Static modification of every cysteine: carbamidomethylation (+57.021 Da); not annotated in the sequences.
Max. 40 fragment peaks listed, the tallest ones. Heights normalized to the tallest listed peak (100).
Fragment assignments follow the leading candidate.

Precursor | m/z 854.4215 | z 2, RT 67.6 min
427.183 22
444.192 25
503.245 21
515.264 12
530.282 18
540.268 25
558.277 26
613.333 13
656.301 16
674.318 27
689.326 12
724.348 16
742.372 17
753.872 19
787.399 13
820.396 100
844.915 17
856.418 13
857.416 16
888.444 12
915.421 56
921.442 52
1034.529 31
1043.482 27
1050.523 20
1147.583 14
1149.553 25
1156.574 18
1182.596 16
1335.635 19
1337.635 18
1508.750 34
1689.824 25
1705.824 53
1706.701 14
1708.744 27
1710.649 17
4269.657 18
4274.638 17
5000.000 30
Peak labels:
* 656.301 = b6-H2O
* 674.318 = b6
* 787.399 = b7
* 820.396 = y6
* 888.444 = b8
* 921.442 = y7
* 1034.529 = y8
* 1149.553 = y9
* 1335.635 = y10
First choice: TGLTWDLTPYEQQR (confidence 90%)
PTMs: none | Molecular formula: C76H114N20O25 | Monoisotopic mass: 1706.8264 Da | Mass error: +1.2 ppm | Explained intensity: 30% | Cleavages seen: 5 of 13 | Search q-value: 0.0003

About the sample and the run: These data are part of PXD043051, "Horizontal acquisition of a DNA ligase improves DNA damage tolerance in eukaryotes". The biological source of the sample is Adineta vaga. Sample details: material: whole animal soluble protein extract. The peptides result from digestion with trypsin. Spectra were acquired on timsTOF Pro.